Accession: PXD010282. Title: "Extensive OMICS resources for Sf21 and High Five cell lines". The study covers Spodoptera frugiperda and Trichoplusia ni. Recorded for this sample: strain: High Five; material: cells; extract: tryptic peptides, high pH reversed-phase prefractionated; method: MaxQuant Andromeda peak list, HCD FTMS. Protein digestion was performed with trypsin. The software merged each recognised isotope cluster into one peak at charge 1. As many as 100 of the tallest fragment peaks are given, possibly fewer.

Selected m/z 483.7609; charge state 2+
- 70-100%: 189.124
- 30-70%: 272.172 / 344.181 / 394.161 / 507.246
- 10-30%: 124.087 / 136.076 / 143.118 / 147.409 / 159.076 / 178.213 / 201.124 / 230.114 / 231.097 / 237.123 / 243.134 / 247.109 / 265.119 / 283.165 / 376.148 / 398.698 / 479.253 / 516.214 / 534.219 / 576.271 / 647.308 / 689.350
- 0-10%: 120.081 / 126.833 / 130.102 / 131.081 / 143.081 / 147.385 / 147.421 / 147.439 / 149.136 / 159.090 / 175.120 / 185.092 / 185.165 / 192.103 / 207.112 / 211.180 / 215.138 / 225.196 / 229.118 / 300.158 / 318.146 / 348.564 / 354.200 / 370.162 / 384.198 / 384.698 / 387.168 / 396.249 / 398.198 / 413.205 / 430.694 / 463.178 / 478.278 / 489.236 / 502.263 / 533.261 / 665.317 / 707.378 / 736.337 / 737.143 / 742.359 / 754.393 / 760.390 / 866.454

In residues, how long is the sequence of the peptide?
9 residues in total.

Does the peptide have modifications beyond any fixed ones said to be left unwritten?
No, none.

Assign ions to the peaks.
y2 (189.124); b2 (265.119); b3 (394.161); b4 (507.246); b2-18 (247.109); b3-18 (376.148); b4-18 (489.236); b6-18 (689.350); b7-18 (760.390); a2 (237.123); a4 (479.253); int. SAA (230.114); int. TEL (344.181); Y immonium (136.076)

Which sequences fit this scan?
1. YTELISAAV [highly likely]

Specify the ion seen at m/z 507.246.
At m/z 507.246: b4, corresponding to the first 4 residues (YTEL), charge 1+.

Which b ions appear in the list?
b2, b3 and b4.

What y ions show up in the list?
y2.